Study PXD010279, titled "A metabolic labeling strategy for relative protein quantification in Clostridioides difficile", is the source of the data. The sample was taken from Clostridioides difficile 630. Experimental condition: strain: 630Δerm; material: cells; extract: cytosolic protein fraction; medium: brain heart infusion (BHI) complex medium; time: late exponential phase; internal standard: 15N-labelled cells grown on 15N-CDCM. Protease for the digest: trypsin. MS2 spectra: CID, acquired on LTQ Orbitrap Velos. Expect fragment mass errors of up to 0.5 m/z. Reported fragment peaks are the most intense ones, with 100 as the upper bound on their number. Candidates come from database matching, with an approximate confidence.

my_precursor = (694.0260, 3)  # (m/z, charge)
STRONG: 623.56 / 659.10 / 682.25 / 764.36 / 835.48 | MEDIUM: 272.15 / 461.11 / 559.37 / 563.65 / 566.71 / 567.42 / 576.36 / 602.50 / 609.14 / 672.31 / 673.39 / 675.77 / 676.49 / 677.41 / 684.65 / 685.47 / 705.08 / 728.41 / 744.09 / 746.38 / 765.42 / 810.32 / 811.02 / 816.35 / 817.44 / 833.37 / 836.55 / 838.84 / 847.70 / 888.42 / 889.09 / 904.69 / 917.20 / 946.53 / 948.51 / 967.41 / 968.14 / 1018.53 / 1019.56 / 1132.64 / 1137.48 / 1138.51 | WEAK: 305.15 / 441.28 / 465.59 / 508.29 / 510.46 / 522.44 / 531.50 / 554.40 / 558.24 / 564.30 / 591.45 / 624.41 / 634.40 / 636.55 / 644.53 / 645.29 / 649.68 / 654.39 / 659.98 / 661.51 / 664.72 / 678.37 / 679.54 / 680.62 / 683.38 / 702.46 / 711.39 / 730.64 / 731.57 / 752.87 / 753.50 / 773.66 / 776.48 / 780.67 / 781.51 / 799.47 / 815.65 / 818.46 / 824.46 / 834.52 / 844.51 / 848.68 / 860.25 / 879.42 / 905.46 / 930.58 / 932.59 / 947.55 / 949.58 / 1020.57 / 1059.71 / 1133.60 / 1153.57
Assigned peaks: y3 at 305.15; y6 at 576.36; y7 at 677.41; y8 at 764.36; y9 at 835.48; y10 at 948.51; y11(2+) at 531.50; b9 at 1019.56; b10 at 1132.64; b10(2+) at 566.71; b11(2+) at 623.56; b12(2+) at 659.10; b13(2+) at 702.46; b15(2+) at 810.32; b16(2+) at 838.84; b17(2+) at 888.42; b18(2+) at 917.20; b19(2+) at 967.41; y6-NH3 at 559.37; y8-H2O at 746.38; y9-H2O at 817.44; y10-H2O at 930.58; b14-H2O(2+) at 744.09; y7 13C at 678.37; y8 13C at 765.42; y9 13C at 836.55; y10 13C at 949.58; b9 13C at 1020.57; b10 13C at 1133.60
What it could be:
- DFVGM[Oxidation]KEPVLLASTDGVGTK (very strong)
Share of listed intensity explained: 43%
Cleavages seen: 11 of 19
Taxon: Clostridioides difficile
Neutral mass: 2079.056 Da
Residues the ladder does not order: D1-V9